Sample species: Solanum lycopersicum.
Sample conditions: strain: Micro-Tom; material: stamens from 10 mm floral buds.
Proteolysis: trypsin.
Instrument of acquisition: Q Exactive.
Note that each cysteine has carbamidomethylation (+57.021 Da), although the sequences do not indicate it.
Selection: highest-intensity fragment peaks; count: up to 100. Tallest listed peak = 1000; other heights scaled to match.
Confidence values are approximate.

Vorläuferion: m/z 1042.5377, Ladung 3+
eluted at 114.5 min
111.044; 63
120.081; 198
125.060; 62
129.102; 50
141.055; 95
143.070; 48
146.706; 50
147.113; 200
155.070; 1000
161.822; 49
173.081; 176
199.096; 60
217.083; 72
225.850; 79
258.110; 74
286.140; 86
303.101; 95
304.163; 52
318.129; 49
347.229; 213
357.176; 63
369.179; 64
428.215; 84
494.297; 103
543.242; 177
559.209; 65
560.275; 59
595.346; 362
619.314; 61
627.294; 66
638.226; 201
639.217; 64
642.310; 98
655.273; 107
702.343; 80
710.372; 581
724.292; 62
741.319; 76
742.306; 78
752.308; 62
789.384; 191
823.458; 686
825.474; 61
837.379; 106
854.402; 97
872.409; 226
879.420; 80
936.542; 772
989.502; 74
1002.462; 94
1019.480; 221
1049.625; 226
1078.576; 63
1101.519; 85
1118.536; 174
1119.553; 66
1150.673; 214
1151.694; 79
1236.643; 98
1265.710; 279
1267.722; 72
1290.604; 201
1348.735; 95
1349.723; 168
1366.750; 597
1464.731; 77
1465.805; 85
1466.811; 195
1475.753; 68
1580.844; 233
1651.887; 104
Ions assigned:
120.08 F immonium
129.10 y1-H2O
147.11 y1
217.08 internal-TD
258.11 internal-AAD
286.14 internal-GDL
304.16 internal-FVG
318.13 internal-TDT
347.23 y3
357.18 internal-GDLA
494.30 y4
559.21 b6
595.35 y5
655.27 b7-NH3
710.37 y6
741.32 b8-H2O
742.31 b8-NH3
823.46 y7
854.40 b9-H2O
872.41 b9
936.54 y8
1002.46 b10-NH3
1019.48 b10
1049.63 y9
1101.52 b11-NH3
1150.67 y10
1265.71 y11
1290.60 b13
1348.74 y12-H2O
1349.72 y12-NH3
1366.75 y12
1465.81 y13
1580.84 y14
1651.89 y15
Top candidate: ANNGSDLSIFVGDLAADVTDTLLLDTFSLK
Confidence: 0.99
Not ruled out: -
Monoisotopic mass: 3124.5816 Da
Mass error: +3.1 ppm
Matched intensity: 62%
Bonds covered: 18 of 29
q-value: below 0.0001
Species: Solanum lycopersicum
Measured neutral mass: 3124.591 Da
Residues the ladder does not order: A1-D6, L7-I9, V11-D13, L14-A15, S28-L29